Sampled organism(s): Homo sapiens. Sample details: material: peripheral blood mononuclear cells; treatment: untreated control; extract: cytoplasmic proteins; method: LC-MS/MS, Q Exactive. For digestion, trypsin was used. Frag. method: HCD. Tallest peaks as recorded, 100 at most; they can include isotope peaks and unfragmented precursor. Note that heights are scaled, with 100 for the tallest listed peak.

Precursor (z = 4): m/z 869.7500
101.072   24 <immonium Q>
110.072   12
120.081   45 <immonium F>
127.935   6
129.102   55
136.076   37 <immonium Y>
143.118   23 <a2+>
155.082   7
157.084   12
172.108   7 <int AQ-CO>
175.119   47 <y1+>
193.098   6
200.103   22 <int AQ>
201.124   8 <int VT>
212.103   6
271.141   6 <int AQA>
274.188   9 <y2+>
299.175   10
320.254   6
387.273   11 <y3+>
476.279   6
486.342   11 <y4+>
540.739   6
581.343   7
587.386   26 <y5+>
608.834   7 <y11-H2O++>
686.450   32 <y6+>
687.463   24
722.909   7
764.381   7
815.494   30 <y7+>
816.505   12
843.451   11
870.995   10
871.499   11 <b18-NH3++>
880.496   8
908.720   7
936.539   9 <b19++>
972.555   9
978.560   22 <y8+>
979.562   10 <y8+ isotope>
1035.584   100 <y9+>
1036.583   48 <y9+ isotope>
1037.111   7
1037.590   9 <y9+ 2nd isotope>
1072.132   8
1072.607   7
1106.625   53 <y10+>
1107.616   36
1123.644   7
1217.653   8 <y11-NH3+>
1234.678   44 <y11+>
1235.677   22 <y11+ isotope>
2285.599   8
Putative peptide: AVKKIAIFGATGQTGLTTLAQAVQAGYEVTVLVR as its M+1 isotope (0.75); else AVKKIAIFGATGQ[Deamidated]TGLTTLAQAVQAGYEVTVLVR (0.15)
Protein match: Flavin reductase (NADPH) (BLVRB, P30043)
Taxon: Homo sapiens
Precursor neutral mass: 3474.971 Da (M+1 peak)